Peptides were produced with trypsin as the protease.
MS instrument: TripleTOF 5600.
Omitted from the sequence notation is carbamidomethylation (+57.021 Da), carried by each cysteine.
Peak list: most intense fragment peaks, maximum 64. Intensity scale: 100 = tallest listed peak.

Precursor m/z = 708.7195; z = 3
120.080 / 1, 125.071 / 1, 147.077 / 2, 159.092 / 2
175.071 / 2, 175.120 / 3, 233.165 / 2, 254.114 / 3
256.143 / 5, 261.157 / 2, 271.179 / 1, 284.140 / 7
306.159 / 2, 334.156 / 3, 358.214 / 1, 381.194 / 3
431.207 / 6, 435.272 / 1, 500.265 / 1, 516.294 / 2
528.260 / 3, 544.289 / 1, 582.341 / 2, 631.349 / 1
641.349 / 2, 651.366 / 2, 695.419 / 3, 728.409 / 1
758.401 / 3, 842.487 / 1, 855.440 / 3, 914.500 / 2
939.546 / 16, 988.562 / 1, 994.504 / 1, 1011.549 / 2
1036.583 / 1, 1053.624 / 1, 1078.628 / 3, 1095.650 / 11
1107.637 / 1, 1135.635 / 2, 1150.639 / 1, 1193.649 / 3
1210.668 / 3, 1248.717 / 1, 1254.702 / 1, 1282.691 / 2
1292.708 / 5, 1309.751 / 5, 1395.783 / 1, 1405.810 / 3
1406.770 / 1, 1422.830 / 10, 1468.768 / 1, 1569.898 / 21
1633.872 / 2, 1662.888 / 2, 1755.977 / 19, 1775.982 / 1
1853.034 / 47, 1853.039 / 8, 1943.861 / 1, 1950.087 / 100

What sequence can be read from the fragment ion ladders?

Precursor m/z = 708.7195, charge = 3+, neutral mass = 2123.137 Da.

Series: y; read from: C-terminus; start: water plus a proton (19.018):
y1 175.120: +156.102 = R
y3 435.272: +260.152 = possibly F + L/I
y4 582.341: +147.069 = F
y5 695.419: +113.078 = L/I
y6 842.487: +147.068 = F
y7 939.546: +97.059 = P
y8 1095.650: +156.104 = R
y9 1210.668: +115.018 = D
y10 1309.751: +99.083 = V
y11 1422.830: +113.079 = L/I
y12 1569.898: +147.068 = F
y13 1755.977: +186.079 = W
y14 1853.034: +97.057 = P
y15 1950.087: +97.053 = P
What is left from the last y ion to MH+: 174.06 = possibly S + S

Result: <174.06>PPWFLVDRPFLF<260.152>R, incomplete where a mass is shown. L = Leu or Ile.

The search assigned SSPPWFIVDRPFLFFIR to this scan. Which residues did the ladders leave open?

The gap of 174.06 is SS, calculated 174.064.
The gap of 260.152 is FI, calculated 260.152.
Peptide mass: 2123.136 Da (calculated).

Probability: 99%
Labelled peaks: imm. F 120.080; a(2)+ 147.077; imm. W 159.092; b(2)+ 175.071; y(1)+ 175.120; b(3)-H2O+ 254.114; int PW-CO 256.143; y(2)-NH3+ 271.179; int PW 284.140; int WF-CO 306.159; int WF 334.156; int PFL 358.214; int PPW 381.194; int PWF 431.207; y(3)+ 435.272; int PPWF 528.260; y(4)+ 582.341; int PPWFI 641.349; y(5)+ 695.419; y(6)+ 842.487; y(7)+ 939.546; y(8)-NH3+ 1078.628; y(8)+ 1095.650; y(9)-NH3+ 1193.649; y(9)+ 1210.668; y(10)-NH3+ 1292.708; y(10)+ 1309.751; y(11)-NH3+ 1405.810; y(11)+ 1422.830; y(12)+ 1569.898; y(13)+ 1755.977; y(14)+ 1853.034; y(15)+ 1950.087